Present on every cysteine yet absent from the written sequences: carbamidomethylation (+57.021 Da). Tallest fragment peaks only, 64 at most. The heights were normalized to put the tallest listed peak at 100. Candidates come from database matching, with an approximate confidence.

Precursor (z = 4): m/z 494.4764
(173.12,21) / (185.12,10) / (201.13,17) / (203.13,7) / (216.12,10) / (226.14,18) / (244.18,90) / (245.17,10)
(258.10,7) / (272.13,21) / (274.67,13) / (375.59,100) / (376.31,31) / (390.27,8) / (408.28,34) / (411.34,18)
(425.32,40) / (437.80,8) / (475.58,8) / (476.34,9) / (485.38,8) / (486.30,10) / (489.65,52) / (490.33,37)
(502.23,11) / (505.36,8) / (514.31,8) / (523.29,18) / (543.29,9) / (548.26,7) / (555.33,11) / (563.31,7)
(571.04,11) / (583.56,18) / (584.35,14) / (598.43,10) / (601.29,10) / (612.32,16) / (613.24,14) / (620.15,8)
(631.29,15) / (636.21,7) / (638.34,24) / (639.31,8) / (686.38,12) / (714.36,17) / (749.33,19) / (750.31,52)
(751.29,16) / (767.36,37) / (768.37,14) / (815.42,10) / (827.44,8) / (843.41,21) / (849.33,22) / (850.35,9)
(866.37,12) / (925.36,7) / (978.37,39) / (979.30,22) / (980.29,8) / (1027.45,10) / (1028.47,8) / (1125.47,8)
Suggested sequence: HR[Label:13C(6)15N(4)]EDSDVEMVEDDSR[Label:13C(6)15N(4)]K[Label:13C(6)15N(2)]
Reliability: 99%
Mods: a heavy SILAC label on R2, a heavy SILAC label on R15 and a heavy SILAC label on K16 | Precursor error: +1.1 ppm | Intensity explained: 52% | Source protein: DNA mismatch repair protein Mlh1 (MLH1, P40692) | Residues: 473-488 | Species: Homo sapiens | Precursor neutral mass: 1973.876 Da | Order taken from the database: H1-D4, S5-D6, S14-K16
Peak identities: b4^2+ (274.67); b6^2+ (375.59); y9^3+ (376.31); y3-H2O (390.27); y3 (408.28); b7^2+ (425.32); b8^2+ (489.65); y4-H2O (505.36); y4 (523.29); b4 (548.26); b9^2+ (555.33); y5 (638.34); y5 isotope (639.31); y12^2+ (714.36); y6-H2O (749.33); b6 (750.31); b6 isotope (751.29); y6 (767.36); y6 isotope (768.37); b7 (849.33); b7 isotope (850.35); y7 (866.37); b8 (978.37); b8 isotope (979.30)

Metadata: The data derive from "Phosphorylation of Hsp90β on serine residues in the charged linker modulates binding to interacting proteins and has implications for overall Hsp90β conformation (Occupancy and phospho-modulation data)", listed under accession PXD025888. Source organism: Homo sapiens. What were the spectra measured on? Orbitrap Fusion. Fragment tolerance: 0.5 m/z.